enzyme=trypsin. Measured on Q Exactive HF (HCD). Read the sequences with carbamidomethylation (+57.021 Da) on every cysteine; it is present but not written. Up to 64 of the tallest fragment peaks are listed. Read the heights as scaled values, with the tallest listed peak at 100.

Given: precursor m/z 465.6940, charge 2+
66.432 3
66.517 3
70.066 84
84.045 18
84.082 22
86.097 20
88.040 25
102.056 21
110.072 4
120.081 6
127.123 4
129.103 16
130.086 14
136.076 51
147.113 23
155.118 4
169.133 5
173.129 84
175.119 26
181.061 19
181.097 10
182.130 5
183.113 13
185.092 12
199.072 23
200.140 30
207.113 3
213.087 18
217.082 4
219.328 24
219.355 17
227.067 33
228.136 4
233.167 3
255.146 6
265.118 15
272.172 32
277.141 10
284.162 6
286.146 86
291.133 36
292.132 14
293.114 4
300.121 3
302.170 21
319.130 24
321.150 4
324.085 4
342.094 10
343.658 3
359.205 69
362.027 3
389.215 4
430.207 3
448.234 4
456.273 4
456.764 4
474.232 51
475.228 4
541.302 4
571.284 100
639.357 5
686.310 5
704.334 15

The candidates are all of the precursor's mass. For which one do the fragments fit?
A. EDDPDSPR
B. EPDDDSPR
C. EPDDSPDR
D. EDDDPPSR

Best fit: A

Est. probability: 0.99
Fragment assignments: imm. P 70.066, imm. E-H2O 84.045, imm. D 88.040, a1 102.056, y1 175.119, int SP 185.092, int DP 213.087, a2 217.082, b2-H2O 227.067, y2-NH3 255.146, y2 272.172, y5-H2O++ 277.141, y5++ 286.146, int PDS 300.121, b3-H2O 342.094, y6++ 343.658, y3 359.205, y4 474.232, y5 571.284, y6 686.310